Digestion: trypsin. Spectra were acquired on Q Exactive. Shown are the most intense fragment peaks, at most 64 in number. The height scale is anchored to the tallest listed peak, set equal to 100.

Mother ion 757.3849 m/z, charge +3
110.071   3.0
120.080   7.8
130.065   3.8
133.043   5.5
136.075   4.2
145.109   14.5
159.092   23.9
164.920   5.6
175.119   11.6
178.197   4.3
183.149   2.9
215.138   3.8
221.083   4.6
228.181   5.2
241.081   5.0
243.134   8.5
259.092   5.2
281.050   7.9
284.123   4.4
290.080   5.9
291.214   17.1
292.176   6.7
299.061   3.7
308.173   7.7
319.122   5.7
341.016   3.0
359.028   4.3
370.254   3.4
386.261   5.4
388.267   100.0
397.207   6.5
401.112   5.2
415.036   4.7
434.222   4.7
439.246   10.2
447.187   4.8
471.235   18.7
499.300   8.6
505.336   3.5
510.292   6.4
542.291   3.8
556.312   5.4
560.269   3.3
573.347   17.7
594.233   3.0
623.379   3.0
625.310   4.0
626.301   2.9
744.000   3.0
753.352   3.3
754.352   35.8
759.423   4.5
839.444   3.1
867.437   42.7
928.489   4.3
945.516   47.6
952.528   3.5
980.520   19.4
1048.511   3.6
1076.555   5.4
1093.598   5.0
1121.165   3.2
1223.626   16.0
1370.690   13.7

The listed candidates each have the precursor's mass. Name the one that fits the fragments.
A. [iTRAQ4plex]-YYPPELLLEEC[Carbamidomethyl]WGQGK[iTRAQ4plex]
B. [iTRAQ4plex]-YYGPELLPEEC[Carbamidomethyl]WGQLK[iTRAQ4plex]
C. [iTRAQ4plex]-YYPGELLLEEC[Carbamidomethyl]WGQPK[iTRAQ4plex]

C fits best. Count of matched b and y ions: 3 for A, 7 for B and 11 for C.

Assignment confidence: 99%
Peak identities:
  291.21 y1
  388.27 y2
  573.35 y4
  759.42 y5
  308.17 b1
  471.24 b2
  625.31 b4
  754.35 b5
  867.44 b6
  980.52 b7
  1093.60 b8
  370.25 y2-18
  499.30 y3-17
  839.44 a6
  952.53 a7
  215.14 internal-EL-28
  241.08 internal-EE-18
  243.13 internal-EL
  259.09 internal-EE
  284.12 internal-PGE
  290.08 internal-EC[Carbamidomethyl]
  397.21 internal-PGEL
  447.19 internal-YPGE
  510.29 internal-PGELL
  623.38 internal-PGELLL
  133.04 imm(C(cam))
  136.08 imm(Y)
  159.09 imm(W)
  145.11 whole tag